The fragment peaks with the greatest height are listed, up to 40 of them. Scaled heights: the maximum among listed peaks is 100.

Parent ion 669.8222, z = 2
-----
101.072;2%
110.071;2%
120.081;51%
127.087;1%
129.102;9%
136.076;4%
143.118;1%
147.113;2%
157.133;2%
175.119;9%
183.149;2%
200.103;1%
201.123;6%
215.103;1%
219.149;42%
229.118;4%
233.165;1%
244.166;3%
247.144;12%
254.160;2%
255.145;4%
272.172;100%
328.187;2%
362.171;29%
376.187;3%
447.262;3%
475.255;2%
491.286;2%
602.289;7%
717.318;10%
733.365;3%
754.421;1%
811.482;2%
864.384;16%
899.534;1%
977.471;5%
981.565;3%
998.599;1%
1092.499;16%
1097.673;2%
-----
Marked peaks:
120.081: imm. F
175.119: y1
201.123: internal DL-CO
215.103: internal VD
219.149: a2
229.118: internal DL
247.144: b2
254.160: y2-H2O
255.145: y2-NH3
272.172: y2
328.187: internal VDL
362.171: b3
376.187: internal DLF
447.262: a4
475.255: b4
602.289: y5
717.318: y6
864.384: y7
977.471: y8
1092.499: y9
Leading candidate: FVDLFDTNDPR (99%)
Modifications: none | Share of listed intensity explained: 88% | Bonds covered: 7 of 10 | Order not fixed by the main ion series: F1-V2, T7-D9

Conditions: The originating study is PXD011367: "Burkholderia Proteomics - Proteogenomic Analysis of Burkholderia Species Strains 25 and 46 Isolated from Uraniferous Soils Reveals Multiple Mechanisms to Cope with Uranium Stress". Organism of origin: Burkholderia sp. H5.7(2011). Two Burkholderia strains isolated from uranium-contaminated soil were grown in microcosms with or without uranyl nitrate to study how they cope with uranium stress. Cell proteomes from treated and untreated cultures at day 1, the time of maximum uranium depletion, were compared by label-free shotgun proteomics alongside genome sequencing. Sample conditions: strain: SRS-46; genome: SAMN08567954; material: cells; treatment: untreated (no uranium); dose: 0 µM uranium; time: 1 day; medium: 4 M medium with 0.04% yeast extract. Digested with trypsin. Recorded on Q Exactive.